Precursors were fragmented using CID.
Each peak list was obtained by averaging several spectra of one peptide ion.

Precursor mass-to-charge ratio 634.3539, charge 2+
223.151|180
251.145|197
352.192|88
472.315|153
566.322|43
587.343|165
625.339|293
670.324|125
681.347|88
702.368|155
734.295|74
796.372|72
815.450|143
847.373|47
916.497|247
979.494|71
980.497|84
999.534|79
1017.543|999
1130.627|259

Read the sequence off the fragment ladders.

The precursor, m/z 634.3539 with charge state 2+, has neutral mass 1266.693 Da.

Take water plus a proton (19.018) as the start and read the y series from the C-terminus:
y ion 472.315: +453.297 = a stretch that the mass alone does not identify
y ion 587.343: +115.028 = D
y ion 702.368: +115.025 = D
y ion 815.450: +113.082 = L/I
y ion 916.497: +101.047 = T
y ion 1017.543: +101.046 = T
y ion 1130.627: +113.084 = L/I
From: last y ion; to: whole peptide (MH+); difference: 137.07 = H

b series, read from the N-terminus, starting from a proton (1.007):
b2 251.145: +250.138 = a gap (could be H + L/I, in either order)
b3 352.192: +101.047 = T
b5 566.322: +214.130 = a gap (could be L/I + T, in either order)
b6 681.347: +115.025 = D
b7 796.372: +115.025 = D
b9 980.497: +184.125 = a gap (could be A + L/I, in either order)
From the last b ion to the whole peptide (MH+ - H2O): 269.19 = a gap (could be L/I + R, in either order)

These steps get as far as HLTTLDD<gap 184.125><gap 269.19>, leaving the gaps open. L = Leu or Ile.

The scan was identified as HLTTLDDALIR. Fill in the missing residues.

- AL: calculated 184.121, observed 184.125
- IR: calculated 269.185, observed 269.19
Whole peptide: calculated 1266.693 Da, measured 1266.693.

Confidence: 99%
Identified fragments:
223.151 → a2
251.145 → b2
352.192 → b3
472.315 → y4
566.322 → b5
587.343 → y5
625.339 → p-H2O²⁺
681.347 → b6
702.368 → y6
796.372 → b7
815.450 → y7
916.497 → y8
980.497 → b9
999.534 → y9-H2O
1017.543 → y9
1130.627 → y10